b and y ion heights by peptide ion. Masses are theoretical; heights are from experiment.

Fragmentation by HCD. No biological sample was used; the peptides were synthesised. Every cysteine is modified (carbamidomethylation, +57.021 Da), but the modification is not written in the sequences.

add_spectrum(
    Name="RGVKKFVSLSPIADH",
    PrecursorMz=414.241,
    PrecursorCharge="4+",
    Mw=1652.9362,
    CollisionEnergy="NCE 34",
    mz=[902.56,815.53,716.46,639.31,569.39,552.28,551.84,508.32,455.22,451.78,441.29,408.27,400.58,368.23,358.73,342.14,320.16,313.20,285.20,276.64,271.10,214.13,156.08],
    intensity=[600,600,400,200,600,3101,1899,1600,4399,2500,1600,1100,300,400,700,8101,300,900,1300,6602,5098,300,10000],
    annotation=["b8+","b7+","b6+","y6+","b5+","y5+","b10++","b9++","y4+","b8++","b4+","b7++","b11+++","b10+++","b6++","y3+","y6++","b3+","b5++","y5++","y2+","b2+","y1+"]
)

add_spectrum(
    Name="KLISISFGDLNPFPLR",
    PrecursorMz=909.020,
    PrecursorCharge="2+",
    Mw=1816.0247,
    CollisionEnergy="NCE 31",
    mz=[1688.94,1575.85,1462.77,1432.78,1375.74,1262.65,1188.66,1175.62,1028.55,971.53,961.54,856.50,789.49,743.42,688.37,642.42,629.38,555.39,442.30,385.26,355.27,242.19,175.12],
    intensity=[600,1801,4700,200,2200,10000,600,3501,4099,900,1000,3899,600,1200,100,700,2900,2600,1600,1600,3101,1500,800],
    annotation=["y15+","y14+","y13+","b13+","y12+","y11+","b11+","y10+","y9+","y8+","b9+","y7+","b7+","y6+","y12++","b6+","y5+","b5+","b4+","y3+","b3+","b2+","y1+"]
)

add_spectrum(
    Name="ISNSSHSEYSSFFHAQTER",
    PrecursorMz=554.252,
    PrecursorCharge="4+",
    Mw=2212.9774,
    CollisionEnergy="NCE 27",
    mz=[906.90,888.43,863.38,794.85,751.34,741.36,700.97,686.82,671.96,633.95,605.29,604.94,604.30,575.93,561.77,533.27,444.72,371.19,201.12,175.12],
    intensity=[100,100,200,500,200,300,10000,400,3601,700,700,300,500,300,200,200,200,300,700,100],
    annotation=["y15++","y7+","y14++","y13++","y12++","y6+","y18+++","y11++","y17+++","y16+++","y10++","y15+++","y5+","y14+++","y9++","y4+","y7++","y6++","b2+","y1+"]
)

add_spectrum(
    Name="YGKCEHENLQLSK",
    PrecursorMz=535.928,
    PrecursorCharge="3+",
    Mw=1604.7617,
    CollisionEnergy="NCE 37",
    mz=[1259.55,1257.59,1131.49,1018.40,968.52,904.36,831.46,775.32,721.86,702.41,693.35,686.82,638.26,630.28,629.30,588.37,566.25,509.71,509.22,484.76,475.29,452.68,388.16,349.19,347.23,234.14,221.09,147.11],
    intensity=[700,400,1200,600,1500,600,2900,1000,5801,2700,1100,300,600,2400,3301,1200,4800,5200,500,1400,1500,1100,1400,300,4199,10000,1801,5698],
    annotation=["b10+","y10+","b9+","b8+","y8+","b7+","y7+","b6+","y12++","y6+","y11++","b11++","b5+","b10++","y10++","y5+","b9++","b8++","b4+","y8++","y4+","b7++","b6++","b3+","y3+","y2+","b2+","y1+"]
)

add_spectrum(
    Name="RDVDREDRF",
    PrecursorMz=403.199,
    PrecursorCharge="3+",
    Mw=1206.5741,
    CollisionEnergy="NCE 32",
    mz=[566.26,526.24,486.23,468.73,443.70,437.21,419.20,386.19,371.20,361.68,322.19,321.67,272.14,166.09],
    intensity=[5386,6152,10000,5386,7690,3845,3076,1538,5386,8462,5386,2307,8462,4614],
    annotation=["y4+","y8++","b4+","y7++","b7++","y3+","y6++","b6++","b3+","y5++","y2+","b5++","b2+","y1+"]
)

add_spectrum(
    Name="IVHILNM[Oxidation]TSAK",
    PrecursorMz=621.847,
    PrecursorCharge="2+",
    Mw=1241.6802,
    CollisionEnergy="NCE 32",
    mz=[1030.54,938.51,893.48,837.47,780.39,667.31,576.39,565.31,553.27,515.77,463.30,447.24,419.24,406.23,350.22,305.18,218.15,213.16,147.11],
    intensity=[1500,100,3401,100,4700,1300,300,1300,300,10000,1400,100,100,400,6499,600,1500,400,1801],
    annotation=["y9+","b8+","y8+","b7+","y7+","y6+","b5+","y10++","y5+","y9++","b4+","y8++","b7++","y4+","b3+","y3+","y2+","b2+","y1+"]
)

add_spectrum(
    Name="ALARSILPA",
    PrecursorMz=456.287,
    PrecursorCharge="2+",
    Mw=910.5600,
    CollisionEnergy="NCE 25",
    mz=[727.45,725.47,612.38,412.27,411.76,363.24,300.19,187.11,185.13],
    intensity=[600,10000,1200,200,200,100,300,8101,200],
    annotation=["y7+","b7+","b6+","b4+","b8++","b7++","y3+","y2+","b2+"]
)

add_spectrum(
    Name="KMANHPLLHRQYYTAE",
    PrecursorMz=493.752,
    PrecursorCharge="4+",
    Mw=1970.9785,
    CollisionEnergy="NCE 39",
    mz=[826.93,821.41,792.42,745.40,663.86,647.33,599.83,582.28,497.27,453.25,445.22,442.91,396.71,340.17,331.18,291.64,260.14,219.10,148.06],
    intensity=[300,200,100,800,500,200,900,2200,600,100,300,400,400,200,100,400,100,1600,10000],
    annotation=["b13++","y13++","b7+","b12++","b11++","y10++","b10++","b5+","b12+++","b8++","b4+","b11+++","b7++","b6++","b3+","b5++","b2+","y2+","y1+"]
)

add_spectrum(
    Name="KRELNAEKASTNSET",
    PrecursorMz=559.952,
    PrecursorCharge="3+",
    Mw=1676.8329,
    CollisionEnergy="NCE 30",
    mz=[1040.58,969.55,841.45,837.39,779.89,715.37,712.41,671.86,641.37,614.84,564.31,527.33,520.80,485.28,421.23,414.25,356.71,336.14,321.19,285.20,249.11,120.07],
    intensity=[300,500,2100,200,9302,10000,700,7100,800,1500,1500,300,1400,1100,1300,300,400,400,200,200,700,9702],
    annotation=["b9+","b8+","b7+","y8+","b14++","b13++","b6+","b12++","b5+","b11++","b10++","b4+","b9++","b8++","b7++","b3+","b6++","y3+","b5++","b2+","y2+","y1+"]
)

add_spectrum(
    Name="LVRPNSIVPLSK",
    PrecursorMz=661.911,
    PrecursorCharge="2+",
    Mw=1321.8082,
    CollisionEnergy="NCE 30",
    mz=[1176.71,1089.68,954.56,879.54,780.47,667.39,543.35,488.80,444.28,440.27,390.74,369.26,347.23,234.14,147.11],
    intensity=[800,2300,500,10000,1700,500,500,700,7202,700,400,700,300,3999,1300],
    annotation=["b11+","b10+","y9+","b8+","b7+","b6+","y5+","b9++","y4+","b8++","b7++","b3+","y3+","y2+","y1+"]
)

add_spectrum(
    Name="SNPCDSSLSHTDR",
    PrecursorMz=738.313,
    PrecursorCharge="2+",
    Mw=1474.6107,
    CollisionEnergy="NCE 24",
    mz=[1301.51,1274.54,1177.49,1017.46,902.43,815.40,728.37,694.80,637.78,615.28,528.25,391.19,202.08,175.12],
    intensity=[100,700,300,400,400,200,200,300,10000,400,200,200,600,200],
    annotation=["b12+","y11+","y10+","y9+","y8+","y7+","y6+","y12++","y11++","y5+","y4+","y3+","b2+","y1+"]
)

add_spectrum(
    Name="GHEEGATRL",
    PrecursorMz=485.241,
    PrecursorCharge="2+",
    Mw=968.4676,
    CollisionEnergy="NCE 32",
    mz=[775.39,646.35,581.23,517.31,456.73,453.17,419.69,389.25,324.13,195.09,132.10],
    intensity=[10000,4199,200,2400,1801,400,600,300,2100,8799,300],
    annotation=["y7+","y6+","b6+","y5+","y8++","b4+","b8++","y3+","b3+","b2+","y1+"]
)